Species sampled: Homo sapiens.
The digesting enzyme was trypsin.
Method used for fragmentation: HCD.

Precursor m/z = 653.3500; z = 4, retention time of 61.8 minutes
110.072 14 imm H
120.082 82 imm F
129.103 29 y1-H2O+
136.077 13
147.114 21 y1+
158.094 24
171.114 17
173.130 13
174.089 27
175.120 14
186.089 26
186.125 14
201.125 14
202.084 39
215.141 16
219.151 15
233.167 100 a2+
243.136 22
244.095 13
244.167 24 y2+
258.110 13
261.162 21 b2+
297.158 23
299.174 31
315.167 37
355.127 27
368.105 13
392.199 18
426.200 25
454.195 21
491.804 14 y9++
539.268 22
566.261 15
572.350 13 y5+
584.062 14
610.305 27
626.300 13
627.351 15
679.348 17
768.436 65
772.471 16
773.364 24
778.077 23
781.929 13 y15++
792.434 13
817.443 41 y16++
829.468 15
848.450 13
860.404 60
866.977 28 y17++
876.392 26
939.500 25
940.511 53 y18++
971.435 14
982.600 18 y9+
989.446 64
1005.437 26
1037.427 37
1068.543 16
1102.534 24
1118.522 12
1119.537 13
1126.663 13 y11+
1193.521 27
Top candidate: FIQENVFVAANHNGSPLSIKEAPK
Estimated confidence: probable
Could also be: -
Mods: none | Molecular formula: C118H184N32O35 | Calculated monoisotopic mass: 2609.3602 Da | Error: +4.1 ppm | Intensity explained: 30% | Bond coverage: 10 of 23 | Protein: Uridine 5'-monophosphate synthase (UMPS, P11172) | Protein positions: 200-223 | Residues the ladder does not order: F1-I2, Q3-V6, A10-N13, G14-S15, P16-I19, K20-A22